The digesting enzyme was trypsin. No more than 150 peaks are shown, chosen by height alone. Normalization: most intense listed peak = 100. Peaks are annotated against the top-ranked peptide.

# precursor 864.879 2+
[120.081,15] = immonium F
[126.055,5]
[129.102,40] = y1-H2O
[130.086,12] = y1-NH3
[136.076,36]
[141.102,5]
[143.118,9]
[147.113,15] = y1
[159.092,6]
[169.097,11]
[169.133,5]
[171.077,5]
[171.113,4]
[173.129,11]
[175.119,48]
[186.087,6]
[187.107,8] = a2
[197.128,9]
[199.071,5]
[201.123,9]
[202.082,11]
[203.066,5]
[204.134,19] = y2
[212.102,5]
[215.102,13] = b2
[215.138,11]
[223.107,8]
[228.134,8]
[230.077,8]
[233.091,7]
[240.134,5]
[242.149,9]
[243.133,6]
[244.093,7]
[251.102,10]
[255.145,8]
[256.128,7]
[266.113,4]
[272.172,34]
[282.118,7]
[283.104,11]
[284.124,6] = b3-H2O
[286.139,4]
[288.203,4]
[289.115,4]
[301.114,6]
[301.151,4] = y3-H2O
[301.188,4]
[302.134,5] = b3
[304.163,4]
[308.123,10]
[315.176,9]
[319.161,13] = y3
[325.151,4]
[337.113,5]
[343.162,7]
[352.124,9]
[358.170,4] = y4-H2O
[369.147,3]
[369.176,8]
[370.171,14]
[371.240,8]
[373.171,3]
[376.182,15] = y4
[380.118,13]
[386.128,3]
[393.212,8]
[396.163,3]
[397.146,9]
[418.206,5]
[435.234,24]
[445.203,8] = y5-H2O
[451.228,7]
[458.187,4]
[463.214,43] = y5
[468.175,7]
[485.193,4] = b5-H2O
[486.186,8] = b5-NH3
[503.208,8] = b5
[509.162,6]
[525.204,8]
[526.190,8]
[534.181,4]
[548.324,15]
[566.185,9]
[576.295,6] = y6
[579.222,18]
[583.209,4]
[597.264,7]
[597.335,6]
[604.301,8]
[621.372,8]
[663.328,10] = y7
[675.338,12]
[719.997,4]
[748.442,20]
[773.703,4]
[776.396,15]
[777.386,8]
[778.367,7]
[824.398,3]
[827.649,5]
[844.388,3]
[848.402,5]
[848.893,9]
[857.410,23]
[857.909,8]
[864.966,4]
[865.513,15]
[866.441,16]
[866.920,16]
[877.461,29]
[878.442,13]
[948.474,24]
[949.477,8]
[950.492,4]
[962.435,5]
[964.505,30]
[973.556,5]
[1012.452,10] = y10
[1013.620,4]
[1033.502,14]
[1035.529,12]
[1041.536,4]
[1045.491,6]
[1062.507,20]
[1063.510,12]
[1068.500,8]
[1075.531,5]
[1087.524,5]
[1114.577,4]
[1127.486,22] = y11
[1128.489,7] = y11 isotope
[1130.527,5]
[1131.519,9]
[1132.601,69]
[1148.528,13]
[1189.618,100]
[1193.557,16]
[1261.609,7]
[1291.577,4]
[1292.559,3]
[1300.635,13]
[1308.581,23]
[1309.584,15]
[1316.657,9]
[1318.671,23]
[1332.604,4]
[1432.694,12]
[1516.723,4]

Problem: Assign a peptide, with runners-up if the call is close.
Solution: {"VDSSNVDFSDSISGN(+0.98)GK": "secure, 99%"}

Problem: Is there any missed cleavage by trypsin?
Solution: No missed cleavages.